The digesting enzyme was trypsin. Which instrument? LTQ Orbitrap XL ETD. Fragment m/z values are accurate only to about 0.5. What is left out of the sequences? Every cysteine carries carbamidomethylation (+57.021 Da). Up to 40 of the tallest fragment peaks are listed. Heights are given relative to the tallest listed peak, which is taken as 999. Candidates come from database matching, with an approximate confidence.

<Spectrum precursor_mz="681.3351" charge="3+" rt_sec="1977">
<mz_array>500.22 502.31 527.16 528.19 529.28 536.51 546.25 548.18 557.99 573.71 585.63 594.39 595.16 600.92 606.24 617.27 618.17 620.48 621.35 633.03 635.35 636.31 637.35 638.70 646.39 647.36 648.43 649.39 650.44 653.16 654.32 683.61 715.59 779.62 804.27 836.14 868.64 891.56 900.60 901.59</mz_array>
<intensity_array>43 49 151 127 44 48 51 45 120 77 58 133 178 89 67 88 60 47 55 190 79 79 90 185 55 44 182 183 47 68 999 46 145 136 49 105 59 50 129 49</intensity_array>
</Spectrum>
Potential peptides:
- EIELKDKFENM[Oxidation]GAQM[Oxidation]VK, probability 0.90
Chemical formula: C87H144N22O30S2; Calculated mass: 2040.9860 Da; Matched intensity: 25%
Ion assignments: b9-H2O++ or y14+++ 557.99, y15+++ 600.92, y16+++ 638.70, y6 649.39, y6 isotope 650.44, y12++ 715.59, y13++ 779.62, y14++ 836.14, y15++ 900.60